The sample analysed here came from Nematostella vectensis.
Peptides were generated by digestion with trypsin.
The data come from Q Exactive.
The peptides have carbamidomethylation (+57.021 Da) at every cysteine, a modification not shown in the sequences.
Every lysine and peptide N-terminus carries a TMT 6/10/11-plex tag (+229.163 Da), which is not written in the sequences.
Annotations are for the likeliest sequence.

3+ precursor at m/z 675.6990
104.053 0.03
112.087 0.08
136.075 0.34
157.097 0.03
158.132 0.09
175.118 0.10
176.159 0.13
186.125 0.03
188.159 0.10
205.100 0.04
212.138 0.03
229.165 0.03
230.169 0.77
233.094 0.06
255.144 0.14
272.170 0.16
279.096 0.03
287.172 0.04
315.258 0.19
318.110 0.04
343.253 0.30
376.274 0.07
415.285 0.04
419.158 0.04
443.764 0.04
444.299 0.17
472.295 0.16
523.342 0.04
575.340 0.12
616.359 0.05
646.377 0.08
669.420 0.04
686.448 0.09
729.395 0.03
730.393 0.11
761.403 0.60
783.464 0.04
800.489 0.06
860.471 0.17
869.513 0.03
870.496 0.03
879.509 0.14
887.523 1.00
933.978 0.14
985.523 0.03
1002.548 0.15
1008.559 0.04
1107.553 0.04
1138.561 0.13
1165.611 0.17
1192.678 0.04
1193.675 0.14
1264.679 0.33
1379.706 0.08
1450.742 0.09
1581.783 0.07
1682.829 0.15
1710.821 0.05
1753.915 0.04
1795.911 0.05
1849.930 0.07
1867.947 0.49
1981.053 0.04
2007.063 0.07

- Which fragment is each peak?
  175.12 y1, 272.17 y2, 686.45 y4, 800.49 y5, 887.52 y6, 1002.55 y7, 1165.61 y8, 1264.68 y9, 1379.71 y10, 1450.74 y11, 1581.78 y12, 1682.83 y13, 343.25 b1, 444.30 b2, 575.34 b3, 646.38 b4, 761.40 b5, 860.47 b6, 1138.56 b8, 1753.92 b12, 255.14 y2-NH3, 669.42 y4-NH3, 783.46 y5-NH3, 869.51 y6-H2O, 870.50 y6-NH3, 985.52 y7-NH3, 315.26 a1, 205.10 internal TM-CO, 233.09 internal TM, 279.10 internal YD, 318.11 internal MAD, 415.29 internal GK, 419.16 internal TMAD, 616.36 internal SNGK, 104.05 immonium M, 112.09 immonium R-NH3, 136.08 immonium Y, 230.17 tag ion

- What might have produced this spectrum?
  1. LTMADVYDSNGKPR (confidence 99%)

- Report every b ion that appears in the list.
  b1, b2, b3, b4, b5, b6, b8 and b12.